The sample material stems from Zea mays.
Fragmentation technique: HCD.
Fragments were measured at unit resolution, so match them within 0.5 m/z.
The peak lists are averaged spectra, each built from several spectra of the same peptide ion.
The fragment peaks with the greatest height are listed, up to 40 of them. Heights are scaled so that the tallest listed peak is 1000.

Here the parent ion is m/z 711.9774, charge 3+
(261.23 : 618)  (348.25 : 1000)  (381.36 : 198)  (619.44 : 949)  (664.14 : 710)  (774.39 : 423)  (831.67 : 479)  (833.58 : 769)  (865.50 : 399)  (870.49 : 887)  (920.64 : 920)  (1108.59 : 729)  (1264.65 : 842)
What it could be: {"PSTGEHTC(+57.02)PSC(+57.02)SVDSALSNK": "90%"}
Mods: carbamidomethylation on C8 and carbamidomethylation on C11; Cleavages seen: 7 of 19
Labelled peaks:
(261.23 : 618)[y2]  (348.25 : 1000)[y3]  (381.36 : 198)[unassigned]  (619.44 : 949)[y6]  (664.14 : 710)[unassigned]  (774.39 : 423)[unassigned]  (831.67 : 479)[y15^2]  (833.58 : 769)[y8]  (865.50 : 399)[unassigned]  (870.49 : 887)[b8]  (920.64 : 920)[y9]  (1108.59 : 729)[unassigned]  (1264.65 : 842)[y12]